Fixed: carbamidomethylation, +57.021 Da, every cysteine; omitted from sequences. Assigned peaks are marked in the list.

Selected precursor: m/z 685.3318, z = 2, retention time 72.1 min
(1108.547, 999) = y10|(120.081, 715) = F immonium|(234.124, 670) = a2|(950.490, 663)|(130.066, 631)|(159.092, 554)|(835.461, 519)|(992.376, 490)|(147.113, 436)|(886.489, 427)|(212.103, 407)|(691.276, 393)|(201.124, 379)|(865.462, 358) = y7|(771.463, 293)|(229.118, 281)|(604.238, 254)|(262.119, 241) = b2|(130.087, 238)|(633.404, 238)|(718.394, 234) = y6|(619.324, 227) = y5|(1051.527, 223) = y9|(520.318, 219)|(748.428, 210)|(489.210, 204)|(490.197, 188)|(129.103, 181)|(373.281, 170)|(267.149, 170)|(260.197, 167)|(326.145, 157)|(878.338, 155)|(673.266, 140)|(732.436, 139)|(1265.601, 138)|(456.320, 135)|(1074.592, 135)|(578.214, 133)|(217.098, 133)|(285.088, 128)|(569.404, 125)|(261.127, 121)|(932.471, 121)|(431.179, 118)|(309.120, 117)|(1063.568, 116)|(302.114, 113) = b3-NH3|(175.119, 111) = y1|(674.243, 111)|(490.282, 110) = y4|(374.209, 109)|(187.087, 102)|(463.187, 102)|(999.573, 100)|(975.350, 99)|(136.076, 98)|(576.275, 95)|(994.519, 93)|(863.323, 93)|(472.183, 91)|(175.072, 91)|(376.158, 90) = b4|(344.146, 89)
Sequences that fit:
#1 NFGGEFVEAMIR [confident, 99%]
PTMs: none; Mass error: -0.4 ppm; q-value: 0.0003; From protein: Nuclear cap-binding protein subunit 1 isoform X1 (ncbp1, A0AC58H8Y9); Protein positions: 100-111; Protein's organism: Danio rerio; Specificity: one end was not made by the enzyme; Stretches of unproven order: N1-F2, A9-I11

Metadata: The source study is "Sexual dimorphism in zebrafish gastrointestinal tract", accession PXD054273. Origin (species): Danio rerio. Recorded for this sample: material: gastrointestinal tract. The proteins underwent trypsin digestion. The instrument in this experiment was Q Exactive HF; ions were fragmented by HCD.